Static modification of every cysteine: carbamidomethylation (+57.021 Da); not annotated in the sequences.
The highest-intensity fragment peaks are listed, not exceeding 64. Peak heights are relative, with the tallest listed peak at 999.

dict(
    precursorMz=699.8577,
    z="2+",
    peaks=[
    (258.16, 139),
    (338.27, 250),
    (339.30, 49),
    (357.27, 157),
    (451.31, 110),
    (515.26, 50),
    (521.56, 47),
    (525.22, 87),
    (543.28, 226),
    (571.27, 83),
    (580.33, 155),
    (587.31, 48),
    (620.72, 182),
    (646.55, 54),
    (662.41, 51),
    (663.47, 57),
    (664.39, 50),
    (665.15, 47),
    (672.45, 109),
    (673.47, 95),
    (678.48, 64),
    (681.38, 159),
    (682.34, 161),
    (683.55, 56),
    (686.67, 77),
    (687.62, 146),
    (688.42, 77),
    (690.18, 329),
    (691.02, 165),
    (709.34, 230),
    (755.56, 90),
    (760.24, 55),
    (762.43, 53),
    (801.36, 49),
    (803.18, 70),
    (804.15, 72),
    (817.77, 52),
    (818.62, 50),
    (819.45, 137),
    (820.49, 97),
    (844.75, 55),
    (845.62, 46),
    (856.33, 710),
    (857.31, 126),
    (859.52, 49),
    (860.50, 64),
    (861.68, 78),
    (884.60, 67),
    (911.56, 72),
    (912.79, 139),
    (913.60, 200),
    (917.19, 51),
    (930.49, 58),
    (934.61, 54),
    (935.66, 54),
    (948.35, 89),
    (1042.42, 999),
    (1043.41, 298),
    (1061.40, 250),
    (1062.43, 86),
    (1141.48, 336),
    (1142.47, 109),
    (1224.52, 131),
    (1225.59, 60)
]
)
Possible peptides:
* SAVVWFEELYR (prob. 0.99)
Modified residues: none
Theoretical neutral mass: 1397.6980 Da
Precursor error: +2.1 ppm
Intensity explained: 63%
Protein match: Protein dcd1A (CGI_10019821, K1QE85)
Protein positions: 600-610
Species: Magallana gigas
Precursor neutral mass: 1397.701 Da
Order taken from the database: S1-A2
Assigned peaks: 338.27 is y2 +YR | 451.31 is y3 +L | 580.33 is y4 +E | 709.34 is y5 +E | 856.33 is y6 +F | 1042.42 is y7 +W | 1141.48 is y8 +V | 571.27 is y8^2 | 620.72 is y9^2 +V | 258.16 is b3 +SAV | 357.27 is b4 +V | 543.28 is b5 +W | 819.45 is b7 +FE | 948.35 is b8 +E | 1061.40 is b9 +L | 1224.52 is b10 +Y | 525.22 is b5-18 | 672.45 is b6-18 | 801.36 is b7-18 | 930.49 is b8-18 | 515.26 is a5 | 662.41 is a6 | 857.31 is y6 13C | 1043.41 is y7 13C | 1062.43 is b9 13C | 1142.47 is y8 13C | 1225.59 is b10 13C

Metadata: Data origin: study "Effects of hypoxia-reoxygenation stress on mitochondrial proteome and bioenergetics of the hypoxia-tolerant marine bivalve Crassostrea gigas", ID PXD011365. The specimen is from Magallana gigas. The sample: material: gill mitochondria; extract: phosphoprotein-enriched mitochondrial proteins. Proteolytic enzyme: trypsin. The fragment scans are low resolution (about ±0.5 m/z).